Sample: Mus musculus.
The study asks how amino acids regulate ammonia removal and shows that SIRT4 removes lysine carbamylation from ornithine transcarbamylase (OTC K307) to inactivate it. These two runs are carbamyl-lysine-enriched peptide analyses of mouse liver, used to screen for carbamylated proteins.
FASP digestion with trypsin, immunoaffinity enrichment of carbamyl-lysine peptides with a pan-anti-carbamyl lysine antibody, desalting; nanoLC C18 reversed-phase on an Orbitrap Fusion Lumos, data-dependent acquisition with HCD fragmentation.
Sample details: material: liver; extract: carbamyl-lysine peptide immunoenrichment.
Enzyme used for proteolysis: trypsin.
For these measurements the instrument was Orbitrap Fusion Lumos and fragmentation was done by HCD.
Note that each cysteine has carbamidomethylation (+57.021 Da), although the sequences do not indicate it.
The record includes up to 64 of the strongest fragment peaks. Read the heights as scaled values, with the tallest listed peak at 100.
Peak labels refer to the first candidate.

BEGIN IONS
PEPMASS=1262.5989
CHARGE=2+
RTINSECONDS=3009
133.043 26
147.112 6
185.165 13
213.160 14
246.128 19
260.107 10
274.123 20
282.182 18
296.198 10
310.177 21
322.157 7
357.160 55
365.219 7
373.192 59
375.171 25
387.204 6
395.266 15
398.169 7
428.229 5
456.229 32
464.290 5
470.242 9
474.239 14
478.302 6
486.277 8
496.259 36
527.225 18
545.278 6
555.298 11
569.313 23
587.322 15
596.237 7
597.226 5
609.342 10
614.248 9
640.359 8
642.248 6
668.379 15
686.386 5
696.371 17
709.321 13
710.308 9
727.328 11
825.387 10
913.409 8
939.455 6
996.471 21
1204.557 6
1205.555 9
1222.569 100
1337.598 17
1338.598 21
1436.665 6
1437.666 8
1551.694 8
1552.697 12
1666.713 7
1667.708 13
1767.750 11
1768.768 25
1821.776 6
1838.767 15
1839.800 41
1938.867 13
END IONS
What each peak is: 147.112 y(1)+, 310.177 y(2)+, 496.259 y(3)+, 609.342 y(4)+, 696.371 y(5)+, 939.455 y(7)+, 996.471 y(8)+, 1222.569 y(10)+, 1337.598 y(11)+, 1436.665 y(12)+, 1551.694 y(13)+, 1666.713 y(14)+, 1767.750 y(15)+, 213.160 b(2)+, 373.192 b(3)+, 486.277 b(4)+, 587.322 b(5)+, 686.386 b(6)+, 1204.557 y(10)-H2O+, 1205.555 y(10)-NH3+, 1821.776 y(16)-NH3+, 569.313 b(5)-H2O+, 668.379 b(6)-H2O+, 185.165 a(2)+, 246.128 internal CL-CO, 260.107 internal VC, 274.123 internal CL, 357.160 internal CLT-H2O, 375.171 internal CLT, 387.204 internal SIW, 398.169 internal PEGN, 474.239 internal VCLT, 133.043 C(cam) immonium, 1338.598 y(11)+ isotope, 1437.666 y(12)+ isotope, 1552.697 y(13)+ isotope, 1667.708 y(14)+ isotope
Assignment: LVCLTVATDDVDPEGNESIWYK
Match probability: 99%
Also possible: none in contention
PTMs: only the fixed ones
Chemical formula: C111H170N26O39S
Mass error: -0.3 ppm
Cleavages seen: 18 of 21
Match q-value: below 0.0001
Source protein: Dimethylglycine dehydrogenase, mitochondrial (Dmgdh, Q9DBT9)
Organism: Mus musculus
Precursor neutral mass: 2523.183 Da